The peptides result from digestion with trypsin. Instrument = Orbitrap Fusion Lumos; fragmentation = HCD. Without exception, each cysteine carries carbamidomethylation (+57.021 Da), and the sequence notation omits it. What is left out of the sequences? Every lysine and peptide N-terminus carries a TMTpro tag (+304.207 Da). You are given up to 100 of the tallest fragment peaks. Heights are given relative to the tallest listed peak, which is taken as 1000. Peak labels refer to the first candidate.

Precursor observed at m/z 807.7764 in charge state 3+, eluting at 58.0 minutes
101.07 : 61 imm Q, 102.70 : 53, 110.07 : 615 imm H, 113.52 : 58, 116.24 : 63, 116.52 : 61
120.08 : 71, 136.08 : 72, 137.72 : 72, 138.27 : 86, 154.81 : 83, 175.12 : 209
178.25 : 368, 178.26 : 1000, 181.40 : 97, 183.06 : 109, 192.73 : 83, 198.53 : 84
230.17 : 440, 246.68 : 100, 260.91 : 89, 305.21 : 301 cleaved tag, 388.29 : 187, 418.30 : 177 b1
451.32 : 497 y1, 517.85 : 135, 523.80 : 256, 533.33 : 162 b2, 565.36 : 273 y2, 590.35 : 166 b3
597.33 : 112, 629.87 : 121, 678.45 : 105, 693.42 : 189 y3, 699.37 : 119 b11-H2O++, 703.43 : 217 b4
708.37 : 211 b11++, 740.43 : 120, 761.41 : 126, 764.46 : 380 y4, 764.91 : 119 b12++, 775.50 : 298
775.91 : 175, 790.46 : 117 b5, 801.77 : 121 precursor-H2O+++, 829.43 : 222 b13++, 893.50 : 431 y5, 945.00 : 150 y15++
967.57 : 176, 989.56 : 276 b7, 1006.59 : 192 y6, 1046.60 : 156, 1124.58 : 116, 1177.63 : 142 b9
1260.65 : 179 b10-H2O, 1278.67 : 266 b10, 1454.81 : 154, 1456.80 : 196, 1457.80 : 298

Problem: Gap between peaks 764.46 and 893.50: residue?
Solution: The spacing comes out at 129.04. That corresponds to glutamate (E), residue mass 129.04.

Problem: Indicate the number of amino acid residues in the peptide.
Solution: A total of 17 residues.

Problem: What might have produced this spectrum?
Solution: IDGISAQGMTHLEAQNK (99%)

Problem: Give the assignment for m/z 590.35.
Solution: The ion b3 accounts for m/z 590.35: the first 3 residues (IDG), charge 1+.

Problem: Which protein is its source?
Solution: PDZ and LIM domain protein 5 (Pdlim5, Q8CI51), residues 53 to 69.